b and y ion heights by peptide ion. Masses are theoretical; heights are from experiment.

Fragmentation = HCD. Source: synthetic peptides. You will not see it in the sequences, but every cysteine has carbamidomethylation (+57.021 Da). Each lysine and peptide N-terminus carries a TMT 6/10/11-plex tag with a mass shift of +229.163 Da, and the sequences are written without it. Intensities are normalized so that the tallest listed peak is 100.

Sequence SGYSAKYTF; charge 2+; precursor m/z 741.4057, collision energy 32
```text
[1165.609,46] [y(8)]
[1108.588,19] [y(7)]
[945.524,50] [y(6)]
[858.492,27] [y(5)]
[787.455,45] [y(4)]
[695.356,27] [b(5)]
[658.866,100] [b(8)²⁺]
[624.319,44] [b(4)]
[608.342,83] [b(7)²⁺]
[537.287,35] [b(3)]
[526.811,86] [b(6)²⁺]
[374.224,32] [b(2)]
[317.202,35] [b(1)]
[267.134,9] [y(2)]
```

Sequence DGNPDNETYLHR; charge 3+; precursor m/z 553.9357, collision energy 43
```text
[1047.485,2] [y(8)]
[971.427,1] [b(7)]
[932.458,6] [y(7)]
[842.384,4] [b(6)]
[818.416,4] [y(6)]
[728.341,16] [b(5)]
[689.373,17] [y(5)]
[613.314,4] [b(4)]
[588.325,17] [y(4)]
[516.262,100] [b(3)]
[425.262,16] [y(3)]
[402.219,22] [b(2)]
[345.197,12] [b(1)]
[312.178,18] [y(2)]
[213.135,1] [y(3)²⁺]
[175.119,41] [y(1)]
[156.593,1] [y(2)²⁺]
```

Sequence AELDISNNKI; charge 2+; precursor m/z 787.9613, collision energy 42
```text
[1086.563,8] [b(8)]
[1032.589,6] [y(7)]
[972.520,5] [b(7)]
[917.562,11] [y(6)]
[858.477,6] [b(6)]
[804.478,23] [y(5)]
[771.445,17] [b(5)]
[722.414,5] [b(9)²⁺]
[717.446,10] [y(4)]
[658.361,100] [b(4)]
[603.403,10] [y(3)]
[543.334,13] [b(3)]
[489.360,12] [y(2)]
[430.250,50] [b(2)]
[301.207,36] [b(1)]
```

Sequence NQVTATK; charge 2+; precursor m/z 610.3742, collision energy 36
```text
[876.535,15] [y(6)]
[844.473,14] [b(6)]
[748.477,20] [y(5)]
[743.425,23] [b(5)]
[672.388,21] [b(4)]
[649.408,100] [y(4)]
[571.340,45] [b(3)]
[548.361,14] [y(3)]
[477.323,18] [y(2)]
[472.272,68] [b(2)]
[376.276,49] [y(1)]
[344.213,21] [b(1)]
```

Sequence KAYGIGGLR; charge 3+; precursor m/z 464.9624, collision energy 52
```text
[878.550,4] [b(4)]
[806.452,8] [y(8)]
[735.415,5] [y(7)]
[587.428,7] [b(1)]
[572.352,10] [y(6)]
[515.330,5] [y(5)]
[496.321,7] [b(5)²⁺]
[439.779,52] [b(4)²⁺]
[411.268,34] [b(3)²⁺]
[402.246,12] [y(4)]
[345.224,6] [y(3)]
[329.736,20] [b(2)²⁺]
[294.218,21] [b(1)²⁺]
[288.203,7] [y(2)]
[175.119,100] [y(1)]
```

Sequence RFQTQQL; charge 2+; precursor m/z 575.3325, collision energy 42
```text
[890.505,45] [b(5)]
[762.446,41] [b(4)]
[533.340,51] [b(2)]
[509.785,48] [b(6)²⁺]
[445.756,100] [b(5)²⁺]
[386.271,35] [b(1)]
[381.727,37] [b(4)²⁺]
[132.102,49] [y(1)]
```